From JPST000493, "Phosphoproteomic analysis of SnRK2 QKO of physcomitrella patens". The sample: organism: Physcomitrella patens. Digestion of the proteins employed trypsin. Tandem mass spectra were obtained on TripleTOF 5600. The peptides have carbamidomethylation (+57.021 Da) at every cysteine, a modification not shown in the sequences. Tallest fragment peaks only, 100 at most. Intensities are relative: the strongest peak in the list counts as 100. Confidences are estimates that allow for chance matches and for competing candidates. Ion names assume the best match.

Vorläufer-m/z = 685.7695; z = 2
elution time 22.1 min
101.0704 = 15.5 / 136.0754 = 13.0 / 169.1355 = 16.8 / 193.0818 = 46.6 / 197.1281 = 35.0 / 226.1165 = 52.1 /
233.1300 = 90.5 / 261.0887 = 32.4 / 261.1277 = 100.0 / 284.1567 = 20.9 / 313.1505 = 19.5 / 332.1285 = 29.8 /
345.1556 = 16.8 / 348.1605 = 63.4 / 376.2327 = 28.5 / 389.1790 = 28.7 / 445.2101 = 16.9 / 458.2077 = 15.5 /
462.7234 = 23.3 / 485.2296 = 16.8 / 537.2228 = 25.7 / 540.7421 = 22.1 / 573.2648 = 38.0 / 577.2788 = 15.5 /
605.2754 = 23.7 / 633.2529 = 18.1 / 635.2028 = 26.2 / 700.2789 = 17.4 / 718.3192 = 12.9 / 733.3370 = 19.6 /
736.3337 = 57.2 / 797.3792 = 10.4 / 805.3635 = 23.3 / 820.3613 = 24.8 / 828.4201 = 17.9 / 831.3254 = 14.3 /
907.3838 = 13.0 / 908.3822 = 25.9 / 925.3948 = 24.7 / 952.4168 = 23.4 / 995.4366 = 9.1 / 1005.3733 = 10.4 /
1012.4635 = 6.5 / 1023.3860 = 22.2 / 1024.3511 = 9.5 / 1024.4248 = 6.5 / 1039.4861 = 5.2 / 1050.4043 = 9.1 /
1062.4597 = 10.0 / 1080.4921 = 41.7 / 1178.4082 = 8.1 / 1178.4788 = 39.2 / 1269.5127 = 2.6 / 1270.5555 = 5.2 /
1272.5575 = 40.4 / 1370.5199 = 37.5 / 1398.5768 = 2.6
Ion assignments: 193.0818 y2 | 635.2028 y5 | 1023.3860 y8 | 261.1277 b2 | 348.1605 b3 | 445.2101 b4 | 573.2648 b5 | 736.3337 b6 | 1050.4043 b8 | 1178.4788 b9 | 537.2228 y5-H3PO4 | 925.3948 y8-H3PO4 | 1005.3733 y8-H2O | 197.1281 b2-CH4SO | 718.3192 b6-H2O | 805.3635 b7-H3PO4 | 952.4168 b8-H3PO4 | 1080.4921 b9-H3PO4 | 233.1300 a2 | 313.1505 int(SPQ) | 101.0704 Q immonium | 136.0754 Y immonium
Top candidate: M(ox)LSPQYS(ph)FQSS
Est. probability: 99%
Modified residues: oxidation on M1 and phosphorylation on S7 | Formula: C56H84N13O23PS | Monoisotopic mass: 1369.5261 Da | Precursor error: -1.2 ppm | Share of listed intensity explained: 54% | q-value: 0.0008 | Neutral mass: 1369.524 Da | Cleavage: one end was not made by the enzyme | Residues the ladder does not order: M1-L2, S7-F8